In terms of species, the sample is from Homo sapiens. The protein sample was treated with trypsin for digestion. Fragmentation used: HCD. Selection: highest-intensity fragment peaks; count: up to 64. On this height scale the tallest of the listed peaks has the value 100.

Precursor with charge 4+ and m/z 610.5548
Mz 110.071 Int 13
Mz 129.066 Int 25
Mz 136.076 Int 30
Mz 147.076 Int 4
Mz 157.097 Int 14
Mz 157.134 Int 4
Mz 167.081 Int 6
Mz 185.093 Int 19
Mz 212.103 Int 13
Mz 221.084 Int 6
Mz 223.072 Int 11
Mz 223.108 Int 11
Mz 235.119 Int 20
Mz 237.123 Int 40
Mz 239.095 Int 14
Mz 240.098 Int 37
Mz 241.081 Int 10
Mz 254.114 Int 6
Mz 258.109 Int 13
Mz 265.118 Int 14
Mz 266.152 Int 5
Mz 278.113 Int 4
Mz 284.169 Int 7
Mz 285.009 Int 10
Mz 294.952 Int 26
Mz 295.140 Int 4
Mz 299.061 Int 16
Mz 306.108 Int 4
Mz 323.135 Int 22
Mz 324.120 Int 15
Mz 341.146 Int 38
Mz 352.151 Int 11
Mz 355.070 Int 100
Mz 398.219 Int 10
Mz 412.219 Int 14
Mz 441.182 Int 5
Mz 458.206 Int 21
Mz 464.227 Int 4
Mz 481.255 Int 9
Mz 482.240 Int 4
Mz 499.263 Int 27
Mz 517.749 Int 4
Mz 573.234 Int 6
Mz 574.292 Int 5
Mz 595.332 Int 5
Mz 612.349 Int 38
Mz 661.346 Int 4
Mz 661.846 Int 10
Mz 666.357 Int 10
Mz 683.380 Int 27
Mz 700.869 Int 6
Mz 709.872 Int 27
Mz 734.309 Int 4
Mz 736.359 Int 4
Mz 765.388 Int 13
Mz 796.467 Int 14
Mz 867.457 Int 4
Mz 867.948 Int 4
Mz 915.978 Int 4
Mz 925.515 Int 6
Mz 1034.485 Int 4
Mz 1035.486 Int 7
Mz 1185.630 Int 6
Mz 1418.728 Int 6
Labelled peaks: y2 (284.169); y3 (398.219); y4 (499.263); y5 (612.349); y6 (683.380); y7 (796.467); y8 (925.515); y12^2+ (661.346); y13 (1418.728); y13^2+ (709.872); b2 (258.109); y4-H2O (481.255); y4-NH3 (482.240); y6-NH3 (666.357); y13-H2O^2+ (700.869); y14-NH3^2+ (765.388); b2-H2O (240.098); b2-NH3 (241.081); b3-H2O (341.146); TYS internal (352.151); PSVQ internal (412.219); H immonium (110.071); Y immonium (136.076); y12^2+ 13C (661.846)
Peptide: EQTYSPSVQPHSTAELALTNHK isolated at M+1
Certainty: 0.90
Other possibilities: none
Matched intensity: 43%
Backbone bonds with an ion: 10 of 21
Source protein: Golgin-45 (BLZF1, Q9H2G9)
Location: 280-301
Neutral mass: 2438.190 Da (M+1 peak)
Residues whose order the peaks leave open: E1-Q2, T3-Q9, H11-A14, H21-K22